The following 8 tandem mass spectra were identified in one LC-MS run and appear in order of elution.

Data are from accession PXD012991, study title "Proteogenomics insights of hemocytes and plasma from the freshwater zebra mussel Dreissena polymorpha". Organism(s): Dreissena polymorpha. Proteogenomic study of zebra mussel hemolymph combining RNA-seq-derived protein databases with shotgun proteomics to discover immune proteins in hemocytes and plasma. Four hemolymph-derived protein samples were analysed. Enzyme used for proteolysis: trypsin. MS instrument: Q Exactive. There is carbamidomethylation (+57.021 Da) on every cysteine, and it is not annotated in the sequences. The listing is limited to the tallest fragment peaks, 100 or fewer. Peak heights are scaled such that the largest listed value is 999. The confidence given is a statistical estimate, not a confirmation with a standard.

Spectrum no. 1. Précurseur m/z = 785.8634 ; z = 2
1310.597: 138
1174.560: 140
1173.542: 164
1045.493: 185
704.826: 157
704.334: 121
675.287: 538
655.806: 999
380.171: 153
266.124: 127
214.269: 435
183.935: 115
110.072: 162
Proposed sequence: YPHQNQKPNCER
Estimated confidence: fairly high
Mass error: +1.0 ppm
Assignments: 110.072 is immonium H, 266.124 is HQ internal, 380.171 is b3-H2O, 655.806 is y10 2+, 675.287 is y5, 704.334 is y11 2+, 1045.493 is y8, 1173.542 is y9, 1310.597 is y10

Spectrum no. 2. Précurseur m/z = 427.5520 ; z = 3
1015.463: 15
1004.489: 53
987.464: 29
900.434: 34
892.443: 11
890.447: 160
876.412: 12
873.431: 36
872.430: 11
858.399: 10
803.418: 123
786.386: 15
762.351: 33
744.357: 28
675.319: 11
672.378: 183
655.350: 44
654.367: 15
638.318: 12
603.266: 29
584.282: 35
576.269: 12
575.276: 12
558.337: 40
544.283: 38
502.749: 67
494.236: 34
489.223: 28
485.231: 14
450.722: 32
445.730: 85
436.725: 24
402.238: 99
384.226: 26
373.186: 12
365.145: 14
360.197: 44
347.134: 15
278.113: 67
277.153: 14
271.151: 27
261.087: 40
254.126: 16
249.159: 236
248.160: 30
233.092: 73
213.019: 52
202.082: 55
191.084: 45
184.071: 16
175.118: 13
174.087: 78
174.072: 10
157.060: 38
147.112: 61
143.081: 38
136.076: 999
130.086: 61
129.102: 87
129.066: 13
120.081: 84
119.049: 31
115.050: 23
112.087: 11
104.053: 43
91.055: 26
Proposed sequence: LYNSMNRPGTK
Estimated confidence: high
Mass error: -0.1 ppm
Assignments: 104.053 is immonium M, 112.087 is immonium R-NH3, 129.102 is y1-H2O, 130.086 is y1-NH3, 136.076 is immonium Y, 147.112 is y1, 174.087 is NS-CO internal, 184.071 is NS-H2O internal, 202.082 is NS internal, 248.160 is y2, 249.159 is a2, 271.151 is NR internal, 277.153 is b2, 278.113 is YN internal, 347.134 is YNS-H2O internal, 365.145 is YNS internal, 373.186 is b3-H2O, 384.226 is y4-H2O, 402.238 is y4, 436.725 is y8-H2O 2+, 445.730 is y8 2+, 489.223 is SMNR internal, 494.236 is y9-NH3 2+, 502.749 is y9 2+, 558.337 is y5, 575.276 is y10-H2O 2+, 584.282 is y10 2+, 654.367 is y6-H2O, 655.350 is y6-NH3, 672.378 is y6, 786.386 is y7-NH3, 803.418 is y7, 872.430 is y8-H2O, 873.431 is y8-NH3, 890.447 is y8, 987.464 is y9-NH3, 1004.489 is y9, 1015.463 is b9-H2O

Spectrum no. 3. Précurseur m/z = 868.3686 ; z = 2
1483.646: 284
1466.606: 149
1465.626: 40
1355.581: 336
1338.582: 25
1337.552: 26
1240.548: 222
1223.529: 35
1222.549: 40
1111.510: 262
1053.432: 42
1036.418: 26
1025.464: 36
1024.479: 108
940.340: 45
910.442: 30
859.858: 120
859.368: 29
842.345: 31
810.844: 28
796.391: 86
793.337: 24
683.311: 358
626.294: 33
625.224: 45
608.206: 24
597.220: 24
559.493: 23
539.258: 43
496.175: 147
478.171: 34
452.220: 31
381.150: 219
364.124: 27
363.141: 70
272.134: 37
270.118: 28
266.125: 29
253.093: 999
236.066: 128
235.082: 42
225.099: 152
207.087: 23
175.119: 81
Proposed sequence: DHQDESNNIGSSYNR
Estimated confidence: high
Mass error: +1.9 ppm
Assignments: 175.119 is y1, 225.099 is a2, 235.082 is b2-H2O, 253.093 is b2, 266.125 is HQ internal, 272.134 is y2-NH3, 363.141 is b3-H2O, 364.124 is b3-NH3, 381.150 is b3, 452.220 is y3, 478.171 is b4-H2O, 496.175 is b4, 539.258 is y4, 608.206 is b5-NH3, 625.224 is b5, 626.294 is y5, 683.311 is y6, 796.391 is y7, 810.844 is y14 2+, 859.368 is prec-H2O 2+, 859.858 is prec-NH3 2+, 910.442 is y8, 940.340 is b8, 1024.479 is y9, 1053.432 is b9, 1111.510 is y10, 1222.549 is y11-H2O, 1223.529 is y11-NH3, 1240.548 is y11, 1337.552 is y12-H2O, 1338.582 is y12-NH3, 1355.581 is y12, 1465.626 is y13-H2O, 1466.606 is y13-NH3, 1483.646 is y13

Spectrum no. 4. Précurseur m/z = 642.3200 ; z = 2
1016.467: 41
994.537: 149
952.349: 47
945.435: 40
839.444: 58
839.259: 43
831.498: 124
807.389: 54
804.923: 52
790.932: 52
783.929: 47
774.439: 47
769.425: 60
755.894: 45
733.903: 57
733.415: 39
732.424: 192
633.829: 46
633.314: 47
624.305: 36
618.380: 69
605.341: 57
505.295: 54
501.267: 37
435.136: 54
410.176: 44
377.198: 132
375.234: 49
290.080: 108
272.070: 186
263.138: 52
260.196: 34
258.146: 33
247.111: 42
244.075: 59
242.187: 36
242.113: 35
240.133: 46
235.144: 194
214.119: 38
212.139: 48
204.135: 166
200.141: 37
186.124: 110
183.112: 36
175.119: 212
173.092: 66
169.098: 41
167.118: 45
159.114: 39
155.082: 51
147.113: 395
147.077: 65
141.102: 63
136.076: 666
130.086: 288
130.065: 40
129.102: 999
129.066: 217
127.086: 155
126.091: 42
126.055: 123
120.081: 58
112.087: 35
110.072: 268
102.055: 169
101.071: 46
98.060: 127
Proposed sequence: ECYVNLKTEK
Estimated confidence: high
Mass error: +2.1 ppm
Assignments: 102.055 is a1, 129.102 is y1-H2O, 130.086 is y1-NH3, 136.076 is immonium Y, 147.113 is y1, 258.146 is y2-H2O, 272.070 is b2-H2O, 290.080 is b2, 377.198 is y3, 435.136 is b3-H2O, 505.295 is y4, 618.380 is y5, 633.314 is prec-H2O 2+, 732.424 is y6, 831.498 is y7

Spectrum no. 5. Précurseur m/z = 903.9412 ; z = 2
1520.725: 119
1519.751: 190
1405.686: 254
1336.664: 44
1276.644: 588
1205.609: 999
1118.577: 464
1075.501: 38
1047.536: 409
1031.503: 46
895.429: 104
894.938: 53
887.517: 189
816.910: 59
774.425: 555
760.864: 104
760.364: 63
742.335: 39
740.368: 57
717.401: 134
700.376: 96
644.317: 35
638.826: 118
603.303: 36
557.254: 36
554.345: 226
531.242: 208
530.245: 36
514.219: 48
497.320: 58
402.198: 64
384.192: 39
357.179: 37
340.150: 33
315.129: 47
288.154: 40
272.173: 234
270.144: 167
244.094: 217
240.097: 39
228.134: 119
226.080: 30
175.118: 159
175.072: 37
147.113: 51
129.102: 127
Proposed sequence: SSLNEASACIGYGPKPR
Estimated confidence: high
Mass error: -2.9 ppm
Assignments: 175.072 is b2, 175.118 is y1, 226.080 is NE-H2O internal, 228.134 is LN internal, 244.094 is NE internal, 270.144 is b3-H2O, 272.173 is y2, 288.154 is b3, 315.129 is NEA internal, 357.179 is LNE internal, 384.192 is b4-H2O, 402.198 is b4, 497.320 is y4, 514.219 is b5-NH3, 531.242 is b5, 554.345 is y5, 603.303 is y11 2+, 638.826 is y12 2+, 700.376 is y6-NH3, 717.401 is y6, 742.335 is b8-H2O, 760.364 is y14 2+, 760.864 is y14 2+ isotope, 774.425 is y7, 816.910 is y15 2+, 887.517 is y8, 894.938 is prec-H2O 2+, 895.429 is prec-NH3 2+, 1047.536 is y9, 1118.577 is y10, 1205.609 is y11, 1276.644 is y12, 1405.686 is y13, 1519.751 is y14

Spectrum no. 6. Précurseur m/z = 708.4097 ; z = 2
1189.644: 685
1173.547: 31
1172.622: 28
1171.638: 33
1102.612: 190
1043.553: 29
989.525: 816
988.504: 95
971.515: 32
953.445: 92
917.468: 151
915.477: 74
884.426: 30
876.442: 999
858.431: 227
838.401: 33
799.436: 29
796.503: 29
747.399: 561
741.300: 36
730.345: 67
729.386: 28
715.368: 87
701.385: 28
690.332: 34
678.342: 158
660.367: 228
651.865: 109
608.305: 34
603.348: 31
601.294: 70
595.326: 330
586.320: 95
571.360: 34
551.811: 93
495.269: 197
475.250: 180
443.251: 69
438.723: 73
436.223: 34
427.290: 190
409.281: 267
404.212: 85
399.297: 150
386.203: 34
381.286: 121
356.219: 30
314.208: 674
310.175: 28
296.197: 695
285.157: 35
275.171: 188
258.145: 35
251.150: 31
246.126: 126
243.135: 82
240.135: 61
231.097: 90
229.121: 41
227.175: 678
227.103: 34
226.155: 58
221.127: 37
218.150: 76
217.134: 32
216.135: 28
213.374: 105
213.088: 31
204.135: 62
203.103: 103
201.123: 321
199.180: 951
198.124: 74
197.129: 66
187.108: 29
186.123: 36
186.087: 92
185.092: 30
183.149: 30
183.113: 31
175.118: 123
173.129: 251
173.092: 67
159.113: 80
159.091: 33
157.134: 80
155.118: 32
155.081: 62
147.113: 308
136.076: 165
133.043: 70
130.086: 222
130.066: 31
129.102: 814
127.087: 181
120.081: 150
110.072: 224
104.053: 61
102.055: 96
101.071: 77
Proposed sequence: ILSLIESGKAEGAK
Estimated confidence: high
Mass error: +1.2 ppm
Assignments: 102.055 is immonium E, 129.102 is y1-H2O, 130.086 is y1-NH3, 147.113 is y1, 186.123 is GK internal, 199.180 is a2, 201.123 is y2-NH3, 218.150 is y2, 227.175 is b2, 243.135 is IE internal, 258.145 is y3-NH3, 275.171 is y3, 296.197 is b3-H2O, 314.208 is b3, 356.219 is LIE internal, 386.203 is y4-H2O, 399.297 is a4, 404.212 is y4, 409.281 is b4-H2O, 427.290 is b4, 438.723 is y9 2+, 443.251 is SLIE internal, 475.250 is y5, 495.269 is y10 2+, 551.811 is y11 2+, 586.320 is y6-NH3, 595.326 is y12 2+, 603.348 is y6, 651.865 is y13 2+, 660.367 is y7, 729.386 is y8-H2O, 747.399 is y8, 858.431 is y9-H2O, 876.442 is y9, 971.515 is y10-H2O, 989.525 is y10, 1102.612 is y11, 1171.638 is y12-H2O, 1172.622 is y12-NH3, 1189.644 is y12

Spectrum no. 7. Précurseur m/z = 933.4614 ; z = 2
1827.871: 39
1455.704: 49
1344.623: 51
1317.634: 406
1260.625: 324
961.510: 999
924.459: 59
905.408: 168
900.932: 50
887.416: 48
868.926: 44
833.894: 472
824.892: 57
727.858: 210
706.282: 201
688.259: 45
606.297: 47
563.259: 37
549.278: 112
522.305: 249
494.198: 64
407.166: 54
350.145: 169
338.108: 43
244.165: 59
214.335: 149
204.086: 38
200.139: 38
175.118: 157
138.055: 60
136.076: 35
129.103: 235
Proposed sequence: AKPDHGPSDPLNDFTVR
Estimated confidence: fairly high
Mass error: +0.8 ppm
Assignments: 175.118 is y1, 200.139 is b2, 350.145 is PDH internal, 407.166 is PDHG internal, 522.305 is y4, 549.278 is b5, 606.297 is b6, 727.858 is y13 2+, 824.892 is y15-H2O 2+, 833.894 is y15 2+, 887.416 is b9-H2O, 905.408 is b9, 924.459 is prec-H2O 2+, 961.510 is y8, 1260.625 is y11, 1317.634 is y12, 1344.623 is b13

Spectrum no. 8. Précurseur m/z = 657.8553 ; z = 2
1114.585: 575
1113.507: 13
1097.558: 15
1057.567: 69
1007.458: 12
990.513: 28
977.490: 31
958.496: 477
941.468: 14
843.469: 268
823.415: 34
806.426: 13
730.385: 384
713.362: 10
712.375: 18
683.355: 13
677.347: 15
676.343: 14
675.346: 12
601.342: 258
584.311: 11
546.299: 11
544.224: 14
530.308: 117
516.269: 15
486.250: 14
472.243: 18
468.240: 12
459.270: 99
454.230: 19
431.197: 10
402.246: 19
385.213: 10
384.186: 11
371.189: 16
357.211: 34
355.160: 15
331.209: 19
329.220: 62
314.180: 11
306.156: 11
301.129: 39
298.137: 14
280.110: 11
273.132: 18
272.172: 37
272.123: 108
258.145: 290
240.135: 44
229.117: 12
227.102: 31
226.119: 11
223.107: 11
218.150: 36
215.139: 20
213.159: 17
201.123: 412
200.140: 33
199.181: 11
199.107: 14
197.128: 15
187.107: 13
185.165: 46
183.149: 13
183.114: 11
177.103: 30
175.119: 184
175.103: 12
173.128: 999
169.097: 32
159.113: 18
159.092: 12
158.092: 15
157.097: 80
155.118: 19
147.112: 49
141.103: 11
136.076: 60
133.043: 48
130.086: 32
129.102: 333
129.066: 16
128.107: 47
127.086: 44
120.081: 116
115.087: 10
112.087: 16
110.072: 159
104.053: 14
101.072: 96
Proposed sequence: TVGVDIEAAGAGVR
Estimated confidence: high
Mass error: +1.6 ppm
Assignments: 101.072 is AG-CO internal, 112.087 is immonium R-NH3, 129.066 is AG internal, 129.102 is VG-CO internal, 157.097 is VG internal, 158.092 is y1-NH3, 173.128 is a2, 175.119 is y1, 183.114 is b2-H2O, 201.123 is b2, 229.117 is DI internal, 240.135 is b3-H2O, 258.145 is b3, 272.123 is GVD internal, 314.180 is y3-NH3, 329.220 is a4, 331.209 is y3, 357.211 is b4, 402.246 is y4, 454.230 is b5-H2O, 459.270 is y5, 472.243 is b5, 530.308 is y6, 584.311 is y7-NH3, 601.342 is y7, 712.375 is y8-H2O, 713.362 is y8-NH3, 730.385 is y8, 843.469 is y9, 941.468 is y10-NH3, 958.496 is y10, 1057.567 is y11, 1097.558 is y12-NH3, 1114.585 is y12